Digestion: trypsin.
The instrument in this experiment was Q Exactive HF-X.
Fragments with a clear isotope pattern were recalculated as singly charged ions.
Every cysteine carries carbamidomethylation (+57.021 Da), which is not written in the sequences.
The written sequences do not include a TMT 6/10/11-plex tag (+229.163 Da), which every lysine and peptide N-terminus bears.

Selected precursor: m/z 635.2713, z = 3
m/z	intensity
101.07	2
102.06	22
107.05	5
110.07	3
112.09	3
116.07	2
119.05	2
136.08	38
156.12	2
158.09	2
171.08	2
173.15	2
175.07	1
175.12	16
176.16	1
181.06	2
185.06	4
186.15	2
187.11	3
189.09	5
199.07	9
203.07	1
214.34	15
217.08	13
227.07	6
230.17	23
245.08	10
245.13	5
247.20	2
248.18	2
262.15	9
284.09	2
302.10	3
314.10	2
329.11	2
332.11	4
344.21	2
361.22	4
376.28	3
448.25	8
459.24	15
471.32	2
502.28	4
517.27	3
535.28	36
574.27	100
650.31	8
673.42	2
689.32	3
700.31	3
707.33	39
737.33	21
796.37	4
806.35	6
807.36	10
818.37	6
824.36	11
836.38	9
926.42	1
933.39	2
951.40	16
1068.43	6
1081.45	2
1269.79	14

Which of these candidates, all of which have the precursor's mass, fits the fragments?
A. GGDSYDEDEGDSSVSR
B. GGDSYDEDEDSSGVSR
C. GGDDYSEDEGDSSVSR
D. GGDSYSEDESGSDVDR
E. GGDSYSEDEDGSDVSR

The peptide is GGDDYSEDEGDSSVSR (C). The number of matched b and y ions is 13 for A, 10 for B, 15 for C, 4 for D and 6 for E.

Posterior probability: 0.99
Assigned peaks: y1 175.12; y2 262.15; y3 361.22; y4 448.25; y5 535.28; y6 650.31; y7 707.33; y8 836.38; y9 951.40; b2 344.21; b3 459.24; b4 574.27; b5 737.33; b6 824.36; b8 1068.43; y1-NH3 158.09; y2-NH3 245.13; y5-H2O 517.27; y7-H2O 689.32; y8-H2O 818.37; y9-H2O 933.39; b6-H2O 806.35; a6 796.37; internal SS 175.07; internal DS-H2O 185.06; internal SV 187.11; internal SE-CO 189.09; internal SE-H2O 199.07; internal DS 203.07; internal SE 217.08; internal ED-H2O 227.07; internal ED 245.08; internal DEG-H2O 284.09; internal DEG 302.10; internal SED-H2O 314.10; internal SED 332.11; immonium E 102.06; immonium R-NH3 112.09; immonium Y 136.08; intact tag 230.17